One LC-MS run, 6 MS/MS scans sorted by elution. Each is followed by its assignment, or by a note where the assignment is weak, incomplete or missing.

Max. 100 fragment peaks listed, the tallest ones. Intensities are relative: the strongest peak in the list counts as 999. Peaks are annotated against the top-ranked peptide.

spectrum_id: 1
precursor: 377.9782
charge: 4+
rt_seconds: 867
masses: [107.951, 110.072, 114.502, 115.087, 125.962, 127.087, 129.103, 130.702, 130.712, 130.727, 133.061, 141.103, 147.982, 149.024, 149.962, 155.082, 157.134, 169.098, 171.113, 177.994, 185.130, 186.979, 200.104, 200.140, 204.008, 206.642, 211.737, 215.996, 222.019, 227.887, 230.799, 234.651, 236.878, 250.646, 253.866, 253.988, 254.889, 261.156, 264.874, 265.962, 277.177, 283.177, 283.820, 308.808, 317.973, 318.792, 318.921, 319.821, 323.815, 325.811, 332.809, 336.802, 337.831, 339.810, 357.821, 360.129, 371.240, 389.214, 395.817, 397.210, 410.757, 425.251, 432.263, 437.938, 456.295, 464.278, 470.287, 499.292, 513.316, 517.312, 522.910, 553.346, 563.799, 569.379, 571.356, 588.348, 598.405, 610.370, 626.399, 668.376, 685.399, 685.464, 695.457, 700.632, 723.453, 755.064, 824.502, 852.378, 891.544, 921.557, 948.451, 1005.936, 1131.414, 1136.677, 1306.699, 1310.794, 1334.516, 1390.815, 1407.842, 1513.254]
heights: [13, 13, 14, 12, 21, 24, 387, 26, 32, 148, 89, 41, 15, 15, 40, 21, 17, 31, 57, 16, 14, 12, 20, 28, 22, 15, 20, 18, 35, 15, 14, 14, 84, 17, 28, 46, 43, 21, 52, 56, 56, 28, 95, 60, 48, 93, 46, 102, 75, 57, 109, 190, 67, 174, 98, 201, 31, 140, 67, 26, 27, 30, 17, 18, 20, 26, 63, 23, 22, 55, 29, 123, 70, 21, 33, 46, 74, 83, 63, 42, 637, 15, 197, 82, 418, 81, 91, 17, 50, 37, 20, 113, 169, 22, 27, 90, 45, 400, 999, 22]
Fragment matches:
y1 +N: 133.061
y2 +K: 261.156
y4 +GA: 389.214
y5 +K: 517.312
y6 +A: 588.348
y7 +P: 685.399
y11++: 499.292
y14 +GKK: 1310.794
y15 +P: 1407.842
b9: 824.502
b10 +P: 921.557
y5-NH3++: 250.646
y7-NH3: 668.376
y15-NH3: 1390.815
a2: 171.113
GAA internal: 200.104
PGK internal: 283.177
GKKG internal: 371.240
PAKGA internal: 425.251
PAKGAK internal: 553.346
Suggested sequence: TPGKKGAAIPAKGAKN [0.99]

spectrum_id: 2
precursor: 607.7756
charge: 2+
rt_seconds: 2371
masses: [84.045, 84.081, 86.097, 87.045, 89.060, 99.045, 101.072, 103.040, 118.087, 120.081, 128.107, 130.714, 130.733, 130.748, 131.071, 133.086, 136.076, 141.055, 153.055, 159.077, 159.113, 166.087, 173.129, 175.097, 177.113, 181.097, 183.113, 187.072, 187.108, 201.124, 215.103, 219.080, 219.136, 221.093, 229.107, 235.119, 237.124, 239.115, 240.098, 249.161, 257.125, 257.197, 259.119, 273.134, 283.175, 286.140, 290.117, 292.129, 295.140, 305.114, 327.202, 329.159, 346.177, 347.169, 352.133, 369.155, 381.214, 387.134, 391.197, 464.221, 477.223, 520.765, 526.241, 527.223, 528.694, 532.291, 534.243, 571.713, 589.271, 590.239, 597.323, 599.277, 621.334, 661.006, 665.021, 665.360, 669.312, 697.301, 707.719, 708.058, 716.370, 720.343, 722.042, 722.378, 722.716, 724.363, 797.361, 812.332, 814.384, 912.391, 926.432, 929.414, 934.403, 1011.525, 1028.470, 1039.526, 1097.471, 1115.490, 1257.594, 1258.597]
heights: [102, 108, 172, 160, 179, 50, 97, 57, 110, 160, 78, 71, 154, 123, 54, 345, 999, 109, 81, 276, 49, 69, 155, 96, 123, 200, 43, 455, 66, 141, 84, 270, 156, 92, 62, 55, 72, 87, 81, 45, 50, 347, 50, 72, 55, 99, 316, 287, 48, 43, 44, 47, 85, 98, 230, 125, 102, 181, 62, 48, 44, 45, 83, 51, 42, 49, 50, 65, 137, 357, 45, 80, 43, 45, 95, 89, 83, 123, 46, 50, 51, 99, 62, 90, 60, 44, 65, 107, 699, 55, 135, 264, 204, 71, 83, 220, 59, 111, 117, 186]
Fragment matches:
y1 +V: 118.087
y5: 589.271
y5++: 295.140
y7 +PQ: 814.384
y8 +D: 929.414
y9 +V: 1028.470
b2 +DA: 187.072
b3 +V: 286.140
b9: 934.403
b10 +Y: 1097.471
y7-NH3: 797.361
y8-NH3: 912.391
a2: 159.077
PQHN internal: 477.223
PQHNG internal: 534.243
PQHNGY internal: 697.301
Imm-Q-NH3: 84.045
Imm-Q: 101.072
Imm-Y: 136.076
Suggested sequence: DAVDPQHNGYV [0.99]

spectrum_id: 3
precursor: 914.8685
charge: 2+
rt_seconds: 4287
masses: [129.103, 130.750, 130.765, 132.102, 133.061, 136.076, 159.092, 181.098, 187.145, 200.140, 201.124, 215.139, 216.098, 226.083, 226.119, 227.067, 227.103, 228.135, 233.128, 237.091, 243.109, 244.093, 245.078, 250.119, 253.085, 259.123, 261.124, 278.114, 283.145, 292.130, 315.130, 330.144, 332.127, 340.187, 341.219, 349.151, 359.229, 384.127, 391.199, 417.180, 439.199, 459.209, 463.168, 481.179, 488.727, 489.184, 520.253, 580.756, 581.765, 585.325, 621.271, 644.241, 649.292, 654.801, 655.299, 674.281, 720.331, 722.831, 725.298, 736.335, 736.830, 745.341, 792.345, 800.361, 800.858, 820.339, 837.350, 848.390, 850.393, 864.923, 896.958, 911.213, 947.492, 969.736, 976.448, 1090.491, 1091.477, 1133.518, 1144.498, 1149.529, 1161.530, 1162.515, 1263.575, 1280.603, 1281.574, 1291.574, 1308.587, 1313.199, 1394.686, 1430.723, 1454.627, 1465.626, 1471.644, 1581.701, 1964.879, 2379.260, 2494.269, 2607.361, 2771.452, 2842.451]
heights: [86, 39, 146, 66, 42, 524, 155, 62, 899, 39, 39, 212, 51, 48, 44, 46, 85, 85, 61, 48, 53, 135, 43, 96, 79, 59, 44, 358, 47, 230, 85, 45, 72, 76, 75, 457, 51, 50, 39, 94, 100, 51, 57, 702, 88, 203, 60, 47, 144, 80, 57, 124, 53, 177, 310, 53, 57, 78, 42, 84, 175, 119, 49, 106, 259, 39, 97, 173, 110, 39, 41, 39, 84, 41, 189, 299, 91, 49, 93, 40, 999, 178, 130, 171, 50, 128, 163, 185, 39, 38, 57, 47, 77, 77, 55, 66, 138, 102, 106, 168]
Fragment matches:
y2 +SM: 237.091
y3 +M(+15.99): 384.127
y4 +P: 481.179
y5 +Y: 644.241
b2 +NY: 278.114
b3 +A: 349.151
y4-CH4SO: 417.180
y4-H2O: 463.168
b3-NH3: 332.127
a2: 250.119
Imm-Y: 136.076
Suggested sequence: NYAYPYSYYYPM(+15.99)SM [0.80]; else NYAYPYSYYYPMSM(+15.99) [0.10]
The site of the modification is ambiguous.

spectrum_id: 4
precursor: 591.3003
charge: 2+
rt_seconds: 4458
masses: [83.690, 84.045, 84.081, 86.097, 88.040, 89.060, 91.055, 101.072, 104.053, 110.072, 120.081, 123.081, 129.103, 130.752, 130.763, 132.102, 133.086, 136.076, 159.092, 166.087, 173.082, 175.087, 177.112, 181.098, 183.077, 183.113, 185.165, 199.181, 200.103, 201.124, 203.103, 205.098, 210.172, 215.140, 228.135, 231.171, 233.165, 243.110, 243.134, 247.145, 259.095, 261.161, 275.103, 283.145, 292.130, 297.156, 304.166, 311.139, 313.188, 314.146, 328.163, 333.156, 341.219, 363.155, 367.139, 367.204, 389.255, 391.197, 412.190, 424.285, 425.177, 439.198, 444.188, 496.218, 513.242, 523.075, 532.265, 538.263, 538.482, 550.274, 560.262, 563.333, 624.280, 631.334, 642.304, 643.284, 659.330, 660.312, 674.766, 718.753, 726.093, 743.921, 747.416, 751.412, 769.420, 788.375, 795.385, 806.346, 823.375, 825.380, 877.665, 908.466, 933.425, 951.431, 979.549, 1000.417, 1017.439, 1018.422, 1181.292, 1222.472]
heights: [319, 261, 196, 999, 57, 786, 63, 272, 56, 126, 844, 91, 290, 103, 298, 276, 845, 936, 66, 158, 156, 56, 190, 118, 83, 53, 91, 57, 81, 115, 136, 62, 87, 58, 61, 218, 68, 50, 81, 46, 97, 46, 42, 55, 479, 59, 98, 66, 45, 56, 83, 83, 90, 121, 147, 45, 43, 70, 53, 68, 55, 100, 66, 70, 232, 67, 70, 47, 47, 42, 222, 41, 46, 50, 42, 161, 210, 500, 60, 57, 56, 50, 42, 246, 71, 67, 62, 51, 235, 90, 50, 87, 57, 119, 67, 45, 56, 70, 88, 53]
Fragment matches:
y1 +L: 132.102
y2 +V: 231.171
b2 +AQ: 200.103
b3 +Q: 328.163
b5 +NA: 513.242
b6 +F: 660.312
b7 +Y: 823.375
b8 +Q: 951.431
y3-H2O: 341.219
b2-NH3: 183.077
b3-NH3: 311.139
b4-NH3: 425.177
b5-NH3: 496.218
b6-H2O: 642.304
b6-NH3: 643.284
b7-NH3: 806.346
b8-H2O: 933.425
a7: 795.385
QNA internal: 314.146
NAF internal: 333.156
YQV internal: 391.197
FYQ internal: 439.198
FYQV internal: 538.263
Imm-Q-NH3: 84.045
Imm-L/I: 86.097
Imm-Q: 101.072
Imm-F: 120.081
Imm-Y: 136.076
Suggested sequence: AQQNAFYQVL [0.99]

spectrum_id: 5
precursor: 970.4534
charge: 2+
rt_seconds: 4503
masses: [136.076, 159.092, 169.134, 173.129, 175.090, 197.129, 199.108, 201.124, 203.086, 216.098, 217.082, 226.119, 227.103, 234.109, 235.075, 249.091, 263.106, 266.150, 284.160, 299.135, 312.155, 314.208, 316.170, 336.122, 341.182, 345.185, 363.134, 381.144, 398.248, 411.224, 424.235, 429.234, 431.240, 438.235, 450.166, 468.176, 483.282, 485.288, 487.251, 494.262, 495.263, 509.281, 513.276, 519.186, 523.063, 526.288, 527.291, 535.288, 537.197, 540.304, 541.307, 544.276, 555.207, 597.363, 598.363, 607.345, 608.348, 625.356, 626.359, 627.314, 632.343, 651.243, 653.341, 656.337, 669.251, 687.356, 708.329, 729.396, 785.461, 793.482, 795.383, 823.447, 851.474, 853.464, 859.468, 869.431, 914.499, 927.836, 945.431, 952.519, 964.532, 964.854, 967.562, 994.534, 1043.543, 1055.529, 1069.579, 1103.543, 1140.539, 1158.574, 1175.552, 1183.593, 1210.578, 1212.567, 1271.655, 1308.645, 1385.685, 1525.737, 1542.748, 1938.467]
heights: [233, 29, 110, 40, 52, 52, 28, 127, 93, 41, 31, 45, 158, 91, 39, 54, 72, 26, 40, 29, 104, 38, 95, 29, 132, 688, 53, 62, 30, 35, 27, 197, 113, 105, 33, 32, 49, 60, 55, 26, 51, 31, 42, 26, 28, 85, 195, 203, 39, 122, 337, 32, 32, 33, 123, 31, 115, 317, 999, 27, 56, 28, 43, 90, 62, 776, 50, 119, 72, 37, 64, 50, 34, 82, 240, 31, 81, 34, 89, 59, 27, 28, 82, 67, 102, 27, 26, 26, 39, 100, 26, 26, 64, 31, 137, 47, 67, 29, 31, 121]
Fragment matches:
y2 +TN: 234.109
y3 +M(+15.99): 381.144
y4 +S: 468.176
y5 +S: 555.207
y6 +N: 669.251
b2 +AM: 203.086
b3 +I: 316.170
b5 +ID: 544.276
b7 +KL: 785.461
b8 +E: 914.499
b9 +E: 1043.543
b10 +D: 1158.574
b11 +I: 1271.655
b12 +N: 1385.685
y2-H2O: 216.098
y2-NH3: 217.082
y3-H2O: 363.134
y4-H2O: 450.166
y5-H2O: 537.197
y6-H2O: 651.243
b9-H2O++: 513.276
b14-NH3: 1542.748
a2: 175.090
Suggested sequence: AMIIDKLEEDINSSM(+15.99)TN [0.99]

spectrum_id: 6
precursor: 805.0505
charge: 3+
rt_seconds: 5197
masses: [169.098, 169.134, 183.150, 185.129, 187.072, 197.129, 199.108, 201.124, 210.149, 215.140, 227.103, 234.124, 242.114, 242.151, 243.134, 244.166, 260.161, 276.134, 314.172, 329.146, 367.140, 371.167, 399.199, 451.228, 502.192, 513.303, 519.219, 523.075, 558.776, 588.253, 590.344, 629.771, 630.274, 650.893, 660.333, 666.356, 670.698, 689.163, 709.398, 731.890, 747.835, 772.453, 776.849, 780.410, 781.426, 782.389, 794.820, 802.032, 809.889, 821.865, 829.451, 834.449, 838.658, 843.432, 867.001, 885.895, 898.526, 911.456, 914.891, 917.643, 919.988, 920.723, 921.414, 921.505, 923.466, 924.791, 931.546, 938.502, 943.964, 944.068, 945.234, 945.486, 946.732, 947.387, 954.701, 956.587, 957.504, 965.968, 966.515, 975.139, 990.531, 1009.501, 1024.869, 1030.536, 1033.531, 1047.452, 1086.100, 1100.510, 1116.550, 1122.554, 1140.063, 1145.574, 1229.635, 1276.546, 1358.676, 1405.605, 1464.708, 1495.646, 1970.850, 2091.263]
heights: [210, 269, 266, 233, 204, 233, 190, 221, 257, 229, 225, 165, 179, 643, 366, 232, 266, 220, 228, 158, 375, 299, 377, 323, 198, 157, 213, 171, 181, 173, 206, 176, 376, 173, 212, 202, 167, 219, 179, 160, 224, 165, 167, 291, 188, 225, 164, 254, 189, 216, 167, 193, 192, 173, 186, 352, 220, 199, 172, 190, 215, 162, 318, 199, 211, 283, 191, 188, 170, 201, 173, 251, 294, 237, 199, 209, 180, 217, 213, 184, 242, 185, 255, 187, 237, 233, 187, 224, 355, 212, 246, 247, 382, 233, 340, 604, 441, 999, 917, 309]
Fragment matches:
y2 +QL: 260.161
y9: 990.531
b8: 947.387
b10++ +VE: 588.253
b11 +T: 1276.546
b13++ +FA: 747.835
y2-H2O: 242.151
y2-NH3: 243.134
y3-NH3: 314.172
b11-H2O++: 629.771
b12-H2O: 1405.605
a2: 201.124
Suggested sequence: EVHHGEEEVETFAFQAEIAQL [0.90]

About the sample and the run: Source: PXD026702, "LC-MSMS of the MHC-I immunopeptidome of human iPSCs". Derived from Homo sapiens. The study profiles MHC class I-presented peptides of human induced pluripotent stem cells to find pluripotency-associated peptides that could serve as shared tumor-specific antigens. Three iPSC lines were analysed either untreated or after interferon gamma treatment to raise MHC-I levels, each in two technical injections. These peptides were analyzed without prior protease digestion. The mass spectrometer used for acquisition was Q Exactive HF.